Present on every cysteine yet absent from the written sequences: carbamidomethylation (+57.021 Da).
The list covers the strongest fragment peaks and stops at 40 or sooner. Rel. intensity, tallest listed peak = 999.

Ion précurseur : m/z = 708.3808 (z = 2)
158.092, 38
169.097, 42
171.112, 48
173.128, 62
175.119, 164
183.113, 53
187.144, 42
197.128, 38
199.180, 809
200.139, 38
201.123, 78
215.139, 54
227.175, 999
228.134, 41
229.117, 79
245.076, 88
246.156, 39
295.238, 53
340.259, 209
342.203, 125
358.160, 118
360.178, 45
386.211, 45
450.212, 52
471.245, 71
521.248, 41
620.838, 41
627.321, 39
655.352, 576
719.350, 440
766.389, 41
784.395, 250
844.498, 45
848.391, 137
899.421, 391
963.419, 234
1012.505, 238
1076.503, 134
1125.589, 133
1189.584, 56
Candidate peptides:
- LLLLDEPTAGM[Oxidation]AR | confident
Elemental formula: C61H106N16O20S | Precursor mass error: -1.4 ppm | Intensity explained: 90% | Residues whose order the peaks leave open: P7-T8, G10-M11
Annotation:
158.092, 38 "y1-NH3"
169.097, 42 "unknown"
171.112, 48 "unknown"
173.128, 62 "unknown"
175.119, 164 "y1"
183.113, 53 "unknown"
187.144, 42 "unknown"
197.128, 38 "unknown"
199.180, 809 "a2"
200.139, 38 "unknown"
201.123, 78 "int(LD-CO)"
215.139, 54 "unknown"
227.175, 999 "b2"
228.134, 41 "unknown"
229.117, 79 "int(LD)"
245.076, 88 "int(DE)"
246.156, 39 "y2"
295.238, 53 "unknown"
340.259, 209 "b3"
342.203, 125 "int(LLD)"
358.160, 118 "int(LDE)"
360.178, 45 "y7(2+)"
386.211, 45 "y4-CH4SO"
450.212, 52 "y4"
471.245, 71 "int(LLDE)"
521.248, 41 "y5"
620.838, 41 "unknown"
627.321, 39 "unknown"
655.352, 576 "y7-CH4SO"
719.350, 440 "y7"
766.389, 41 "unknown"
784.395, 250 "y8-CH4SO"
844.498, 45 "unknown"
848.391, 137 "y8"
899.421, 391 "y9-CH4SO"
963.419, 234 "y9"
1012.505, 238 "y10-CH4SO"
1076.503, 134 "y10"
1125.589, 133 "y11-CH4SO"
1189.584, 56 "y11"

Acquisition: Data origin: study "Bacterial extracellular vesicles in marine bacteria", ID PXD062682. Recorded for this sample: organism: marine metagenome; setting: surface seawater, about 6 m depth, South Pacific Ocean. The sample was digested using trypsin. The instrument was Q Exactive HF, and the fragmentation method was HCD.